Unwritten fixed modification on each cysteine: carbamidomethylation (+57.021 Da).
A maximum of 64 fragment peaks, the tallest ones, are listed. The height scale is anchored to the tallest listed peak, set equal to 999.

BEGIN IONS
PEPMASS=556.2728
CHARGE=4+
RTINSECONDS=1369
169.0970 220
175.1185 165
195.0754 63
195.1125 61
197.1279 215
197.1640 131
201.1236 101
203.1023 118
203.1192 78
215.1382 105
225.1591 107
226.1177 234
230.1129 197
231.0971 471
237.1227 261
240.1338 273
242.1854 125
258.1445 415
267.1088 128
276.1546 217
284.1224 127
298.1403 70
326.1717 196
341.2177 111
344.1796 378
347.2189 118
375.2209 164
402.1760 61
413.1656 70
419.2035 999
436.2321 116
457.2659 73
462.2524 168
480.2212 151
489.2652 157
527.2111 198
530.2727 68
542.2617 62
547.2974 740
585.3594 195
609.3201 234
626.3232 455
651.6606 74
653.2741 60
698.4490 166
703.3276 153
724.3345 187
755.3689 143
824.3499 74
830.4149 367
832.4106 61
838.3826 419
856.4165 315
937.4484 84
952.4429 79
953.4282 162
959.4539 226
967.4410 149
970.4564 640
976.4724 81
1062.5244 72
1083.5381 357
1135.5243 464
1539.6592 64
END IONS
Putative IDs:
  RFDKPADEKPAEGGEFSVDK [0.90]
Modified residues: none
Elemental formula: C97H148N26O34
Monoisotopic mass: 2221.0651 Da
Mass error: -1.4 ppm
Matched intensity: 29%
Observed mass: 2221.062 Da
Order taken from the database: R1-D3, P5-D7, P10-A11, E12-K20
Annotation:
419.2035  b3
547.2974  b4
1135.5243  y11
344.1796  y3-NH3
830.4149  b7
959.4539  b8
967.4410  y9
284.1224  int PAD
298.1403  int PAE
413.1656  int PADE
530.2727  b4-NH3
402.1760  b3-NH3
Probably co-isolated: KLTEIINTEHENVK, 3+, precursor 556.64. Ions: b2 242.1854, y4 489.2652, b5 585.3594, y5 626.3232, y6 755.3689, y7 856.4165, y8 970.4564, y9 1083.5381

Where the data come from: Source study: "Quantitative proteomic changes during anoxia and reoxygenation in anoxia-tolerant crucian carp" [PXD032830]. Tissue lysis, acetone precipitation, reduction and alkylation, trypsin digestion, ZipTip C18 cleanup; nano-LC on a 50 cm PepMap C18 column with a Q Exactive, data-dependent top-10 HCD, label-free quantification. Recorded for this sample: organism: Carassius carassius. Digestion of the proteins employed trypsin. Instrument | Q Exactive.